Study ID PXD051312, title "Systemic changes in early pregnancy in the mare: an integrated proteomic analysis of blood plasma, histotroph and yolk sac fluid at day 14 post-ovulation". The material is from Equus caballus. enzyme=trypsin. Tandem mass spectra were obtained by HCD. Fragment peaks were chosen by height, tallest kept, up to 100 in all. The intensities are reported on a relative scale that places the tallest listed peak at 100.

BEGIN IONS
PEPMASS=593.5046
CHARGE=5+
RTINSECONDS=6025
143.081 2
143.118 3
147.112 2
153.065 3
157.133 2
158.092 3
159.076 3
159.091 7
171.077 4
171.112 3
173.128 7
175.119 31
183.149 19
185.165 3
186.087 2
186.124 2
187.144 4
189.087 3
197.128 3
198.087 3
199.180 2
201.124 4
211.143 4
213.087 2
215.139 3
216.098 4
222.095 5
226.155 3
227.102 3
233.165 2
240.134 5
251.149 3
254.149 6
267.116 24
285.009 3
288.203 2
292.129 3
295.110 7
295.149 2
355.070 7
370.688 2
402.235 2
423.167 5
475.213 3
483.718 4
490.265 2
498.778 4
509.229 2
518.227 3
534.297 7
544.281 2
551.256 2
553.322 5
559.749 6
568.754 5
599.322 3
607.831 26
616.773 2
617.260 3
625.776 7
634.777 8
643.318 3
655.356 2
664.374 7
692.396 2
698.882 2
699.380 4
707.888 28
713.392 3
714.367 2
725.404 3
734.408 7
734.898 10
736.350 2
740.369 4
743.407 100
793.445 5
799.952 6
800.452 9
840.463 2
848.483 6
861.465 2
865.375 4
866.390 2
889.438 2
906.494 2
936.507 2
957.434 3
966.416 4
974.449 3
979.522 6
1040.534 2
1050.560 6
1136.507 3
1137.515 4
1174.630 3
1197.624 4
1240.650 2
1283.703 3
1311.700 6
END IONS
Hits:
1. MYQKGQETSTNPIASIFAWTRGLAHR (0.99)
Modified residues: none
Formula: C131H203N39O38S
Calculated monoisotopic mass: 2962.4872 Da
Share of listed intensity explained: 77%
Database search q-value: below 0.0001
Neutral mass: 2962.487 Da
Residues the ladder does not order: M1-Y2, G5-Q6, S9-N11, W19-R21, G22-H25
Peak assignments: y1 +R at 175.12, y5 at 553.32, y8 2+ +WTR at 498.78, y9 2+ +A at 534.30, y10 2+ +F at 607.83, y11 2+ +I at 664.37, y12 2+ +S at 707.89, y13 2+ +A at 743.41, y14 2+ +I at 799.95, y15 2+ +P at 848.48, b2 +MY at 295.11, b3 +Q at 423.17, b4 +K at 551.26, b6 +GQ at 736.35, b7 +E at 865.38, b8 +T at 966.42, b8 2+ at 483.72, b11 2+ +STN at 634.78, y1-NH3 at 158.09, y2-NH3 at 295.15, y6-NH3 at 692.40, y7-NH3 at 793.45, y8-NH3 at 979.52, y8-NH3 2+ at 490.27, y9-NH3 at 1050.56, y10-NH3 at 1197.62, y10-NH3 2+ at 599.32, y11-H2O 2+ at 655.36, y12-H2O 2+ at 698.88, y12-NH3 2+ at 699.38, y13-H2O 2+ at 734.41, y13-NH3 2+ at 734.90, b8-NH3 2+ at 475.21, b9-H2O 2+ at 518.23, b10-H2O at 1136.51, b10-H2O 2+ at 568.75, b11-H2O 2+ at 625.78, a2 at 267.12, int(GL-CO) at 143.12, int(AS) at 159.08, int(TS-H2O) at 171.08, int(GL) at 171.11, int(SI-CO) at 173.13, int(PI-CO) at 183.15, int(GQ) at 186.09, int(KG) at 186.12, int(TS) at 189.09, int(TN-H2O) at 198.09, int(SI) at 201.12, int(PI) at 211.14, int(TN) at 216.10, int(YQ) at 292.13, imm W at 159.09, y14 2+ 13C at 800.45, b10-H2O 13C at 1137.52